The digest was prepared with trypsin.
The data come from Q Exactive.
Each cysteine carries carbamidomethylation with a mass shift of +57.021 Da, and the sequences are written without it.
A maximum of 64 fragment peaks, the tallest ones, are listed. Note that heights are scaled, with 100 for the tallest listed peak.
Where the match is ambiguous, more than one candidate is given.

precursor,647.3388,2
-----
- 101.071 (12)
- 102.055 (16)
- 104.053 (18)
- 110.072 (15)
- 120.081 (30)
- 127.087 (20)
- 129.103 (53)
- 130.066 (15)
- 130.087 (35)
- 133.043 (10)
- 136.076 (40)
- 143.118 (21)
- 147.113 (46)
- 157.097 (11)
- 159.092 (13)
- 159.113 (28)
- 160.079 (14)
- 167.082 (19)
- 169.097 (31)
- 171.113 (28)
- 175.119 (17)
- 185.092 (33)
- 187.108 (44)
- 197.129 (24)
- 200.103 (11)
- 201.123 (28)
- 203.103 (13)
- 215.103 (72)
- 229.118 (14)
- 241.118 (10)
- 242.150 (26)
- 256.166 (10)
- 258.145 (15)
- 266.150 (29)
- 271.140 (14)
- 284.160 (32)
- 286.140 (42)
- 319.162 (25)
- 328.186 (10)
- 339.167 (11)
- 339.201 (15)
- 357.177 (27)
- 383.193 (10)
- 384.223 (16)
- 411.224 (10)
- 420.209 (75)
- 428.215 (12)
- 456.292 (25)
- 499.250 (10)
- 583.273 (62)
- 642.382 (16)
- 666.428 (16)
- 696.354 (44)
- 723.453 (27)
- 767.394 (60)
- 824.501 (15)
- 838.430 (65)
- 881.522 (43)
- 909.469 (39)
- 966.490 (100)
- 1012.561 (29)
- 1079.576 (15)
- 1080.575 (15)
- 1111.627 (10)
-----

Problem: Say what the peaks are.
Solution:
147.11 → y1 +K
319.16 → y3 +GD
420.21 → y4 +T
583.27 → y5 +Y
696.35 → y6 +L
767.39 → y7 +A
838.43 → y8 +A
909.47 → y9 +A
966.49 → y10 +G
1079.58 → y11 +L
215.10 → b2 +VD
328.19 → b3 +L
129.10 → y1-H2O
130.09 → y1-NH3
187.11 → a2
143.12 → internal-LG-CO
171.11 → internal-LG
200.10 → internal-GAA
201.12 → internal-DL-CO
229.12 → internal-DL
242.15 → internal-LGA
256.17 → internal-AAL
271.14 → internal-GAAA
286.14 → internal-DLG
357.18 → internal-DLGA
136.08 → immonium Y
1080.58 → y11 13C

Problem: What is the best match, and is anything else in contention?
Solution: VDLGAAALYTGDK [99%]

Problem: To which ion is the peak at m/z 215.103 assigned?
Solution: The ion observed at m/z 215.103 is b2. It represents the first 2 residues (VD), charge 1+.

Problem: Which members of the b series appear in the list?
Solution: b2 and b3.